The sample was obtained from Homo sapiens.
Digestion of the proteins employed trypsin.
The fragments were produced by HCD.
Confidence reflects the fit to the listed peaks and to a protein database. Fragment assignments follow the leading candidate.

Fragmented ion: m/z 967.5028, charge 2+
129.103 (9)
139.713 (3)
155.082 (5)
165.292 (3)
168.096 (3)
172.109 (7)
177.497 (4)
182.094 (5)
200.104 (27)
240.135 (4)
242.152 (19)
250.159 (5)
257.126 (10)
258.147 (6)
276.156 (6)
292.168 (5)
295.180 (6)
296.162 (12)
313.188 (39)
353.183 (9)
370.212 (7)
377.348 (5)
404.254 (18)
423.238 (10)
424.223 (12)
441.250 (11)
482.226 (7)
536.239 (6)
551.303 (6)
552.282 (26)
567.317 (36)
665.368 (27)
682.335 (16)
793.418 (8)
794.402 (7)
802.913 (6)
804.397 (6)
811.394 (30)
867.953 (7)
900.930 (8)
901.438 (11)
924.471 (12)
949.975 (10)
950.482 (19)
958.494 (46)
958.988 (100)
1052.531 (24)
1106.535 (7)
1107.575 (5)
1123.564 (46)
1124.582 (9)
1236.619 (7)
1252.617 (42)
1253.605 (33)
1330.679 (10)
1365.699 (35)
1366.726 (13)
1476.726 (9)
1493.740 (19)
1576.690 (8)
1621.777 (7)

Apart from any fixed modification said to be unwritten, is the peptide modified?
Yes, the peptide is modified: deamidation on Q7.

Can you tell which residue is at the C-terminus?
Lysine [K].

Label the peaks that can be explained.
  129.103 y1-H2O
  172.109 a2
  182.094 b2-H2O
  200.104 b2
  242.152 int LQ
  257.126 int QQ
  258.147 y2-H2O
  276.156 y2
  292.168 int YK
  295.180 b3-H2O
  296.162 b3-NH3
  313.188 b3
  370.212 int LQQ
  404.254 y3
  423.238 b4-H2O
  424.223 b4-NH3
  441.250 b4
  536.239 int EDYK
  551.303 b5-H2O
  552.282 b5-NH3
  567.317 y4
  665.368 b6-NH3
  682.335 y5
  793.418 b7-H2O
  794.402 b7-NH3
  811.394 y6
  867.953 y14²⁺
  924.471 y7
  958.494 prec-H2O²⁺
  958.988 prec-NH3²⁺
  1052.531 y8
  1106.535 y9-NH3
  1123.564 y9
  1252.617 y10
  1365.699 y11
  1476.726 y12-NH3
  1493.740 y12

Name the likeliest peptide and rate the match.
QALQQLQ[+0.9840]AQLEDYKEK [0.99]